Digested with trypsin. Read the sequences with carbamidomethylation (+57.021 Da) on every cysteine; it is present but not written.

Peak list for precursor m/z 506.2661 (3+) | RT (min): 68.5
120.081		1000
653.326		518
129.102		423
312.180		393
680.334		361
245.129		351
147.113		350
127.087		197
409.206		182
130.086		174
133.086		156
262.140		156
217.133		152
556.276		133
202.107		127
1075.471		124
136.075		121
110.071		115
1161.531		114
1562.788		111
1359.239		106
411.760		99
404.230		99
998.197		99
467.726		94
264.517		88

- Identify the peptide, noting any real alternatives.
  KQFEFLAPFFDK
Certainty: 99%

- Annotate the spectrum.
  b2-18^2+ 120.081
y1-18 129.102
y1-17 130.086
y1 147.113
internal PF-28 217.133
internal PF 245.129
y2 262.140
b3 404.230
y3 409.206
y4 556.276
y5 653.326
b5 680.334

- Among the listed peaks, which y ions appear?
  y1, y2, y3, y4 and y5.

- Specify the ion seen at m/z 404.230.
  The peak at m/z 404.230 belongs to b3, i.e. the first 3 residues (KQF), charge 1+.

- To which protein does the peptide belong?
  tRNA U34 carboxymethyltransferase (cmoB, O25173, Helicobacter pylori), residues 92 to 103.

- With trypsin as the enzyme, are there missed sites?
  1, namely after K1.